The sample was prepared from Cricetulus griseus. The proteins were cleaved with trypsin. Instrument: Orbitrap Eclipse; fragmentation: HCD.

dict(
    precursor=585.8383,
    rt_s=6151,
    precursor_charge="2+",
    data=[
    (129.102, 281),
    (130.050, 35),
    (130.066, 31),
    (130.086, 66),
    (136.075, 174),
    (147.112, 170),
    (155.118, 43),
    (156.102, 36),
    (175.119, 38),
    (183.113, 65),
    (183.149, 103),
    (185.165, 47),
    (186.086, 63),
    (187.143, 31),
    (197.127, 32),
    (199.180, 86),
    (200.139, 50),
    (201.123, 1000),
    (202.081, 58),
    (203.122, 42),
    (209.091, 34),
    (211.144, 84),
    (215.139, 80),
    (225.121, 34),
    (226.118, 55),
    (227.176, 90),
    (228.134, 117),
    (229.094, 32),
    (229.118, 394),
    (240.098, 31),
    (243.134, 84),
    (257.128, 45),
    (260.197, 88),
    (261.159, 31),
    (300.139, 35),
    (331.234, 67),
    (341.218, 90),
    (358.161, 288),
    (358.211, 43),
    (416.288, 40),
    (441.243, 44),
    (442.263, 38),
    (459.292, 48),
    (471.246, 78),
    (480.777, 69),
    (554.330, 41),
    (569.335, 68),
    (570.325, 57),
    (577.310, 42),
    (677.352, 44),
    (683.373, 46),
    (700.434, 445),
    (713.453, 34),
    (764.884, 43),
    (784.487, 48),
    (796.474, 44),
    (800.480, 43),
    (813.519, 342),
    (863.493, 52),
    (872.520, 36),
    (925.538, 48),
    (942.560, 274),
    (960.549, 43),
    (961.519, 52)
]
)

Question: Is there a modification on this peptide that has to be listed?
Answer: Negative.

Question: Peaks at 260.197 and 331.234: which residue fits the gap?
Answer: Between the peaks lies a gap of 71.037, matching alanine (A), for which the residue mass is 71.037.

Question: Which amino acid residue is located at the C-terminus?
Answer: Lysine, i.e. K.

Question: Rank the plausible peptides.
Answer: DLELLQQALK [confident]

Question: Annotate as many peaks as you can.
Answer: y1-H2O = 129.102 | y1-NH3 = 130.086 | y1 = 147.112 | int(LL-CO) = 199.180 | a2 = 201.123 | int(LE-CO) = 215.139 | int(LE-H2O) = 225.121 | int(LL) = 227.176 | b2 = 229.118 | int(LE) = 243.134 | y2 = 260.197 | y3 = 331.234 | b3 = 358.161 | int(LQQA) = 441.243 | y4-NH3 = 442.263 | y4 = 459.292 | b4 = 471.246 | y5-NH3 = 570.325 | y6 = 700.434 | y7 = 813.519 | y8-NH3 = 925.538 | y8 = 942.560

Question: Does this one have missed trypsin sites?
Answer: Count: 0.

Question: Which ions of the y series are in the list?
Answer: y1, y2, y3, y4, y6, y7 and y8.

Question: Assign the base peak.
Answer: The identity of the m/z 201.123 peak is a2: the first 2 residues (DL), charge 1+, minus CO.